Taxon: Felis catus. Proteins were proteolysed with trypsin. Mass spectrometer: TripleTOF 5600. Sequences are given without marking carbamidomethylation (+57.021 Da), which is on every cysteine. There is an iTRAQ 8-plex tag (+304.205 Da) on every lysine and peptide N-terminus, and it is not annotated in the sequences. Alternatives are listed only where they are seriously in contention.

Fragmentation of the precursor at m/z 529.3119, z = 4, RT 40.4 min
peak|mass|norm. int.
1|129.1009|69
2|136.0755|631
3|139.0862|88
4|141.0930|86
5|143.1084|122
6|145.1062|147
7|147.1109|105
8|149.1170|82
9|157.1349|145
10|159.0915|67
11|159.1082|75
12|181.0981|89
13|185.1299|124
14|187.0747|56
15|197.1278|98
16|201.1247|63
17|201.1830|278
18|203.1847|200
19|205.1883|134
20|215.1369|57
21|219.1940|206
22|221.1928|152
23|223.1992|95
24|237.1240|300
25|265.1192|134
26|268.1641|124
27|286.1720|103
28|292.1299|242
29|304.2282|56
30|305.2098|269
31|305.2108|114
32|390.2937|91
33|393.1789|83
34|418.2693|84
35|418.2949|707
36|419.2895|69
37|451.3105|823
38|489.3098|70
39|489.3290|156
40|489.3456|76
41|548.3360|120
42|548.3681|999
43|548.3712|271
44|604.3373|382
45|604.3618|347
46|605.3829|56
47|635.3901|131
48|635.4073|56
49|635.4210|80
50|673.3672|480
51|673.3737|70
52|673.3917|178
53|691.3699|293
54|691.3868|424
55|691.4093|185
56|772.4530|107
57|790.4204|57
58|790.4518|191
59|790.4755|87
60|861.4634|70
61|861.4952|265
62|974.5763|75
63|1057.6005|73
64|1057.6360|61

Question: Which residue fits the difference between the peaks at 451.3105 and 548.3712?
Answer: Difference 97.0607, in line with proline (P) (residue mass 97.0528).

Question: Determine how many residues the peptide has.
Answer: 14 amino acid residues.

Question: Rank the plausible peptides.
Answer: LADSVALTYQLSPK
Probability: 0.99

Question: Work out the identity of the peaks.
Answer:
m/z 451.3105: y1
m/z 548.3712: y2
m/z 635.4073: y3
m/z 418.2949: b1
m/z 489.3290: b2
m/z 604.3618: b3
m/z 691.3868: b4
m/z 790.4518: b5
m/z 861.4952: b6
m/z 974.5763: b7
m/z 673.3737: b4-18
m/z 772.4530: b5-18
m/z 1057.6360: b8-18
m/z 390.2937: a1
m/z 268.1641: int(ALT-18)
m/z 286.1720: int(ALT)
m/z 136.0755: immonium Y
m/z 305.2108: cleaved tag

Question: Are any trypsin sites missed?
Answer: No missed cleavages.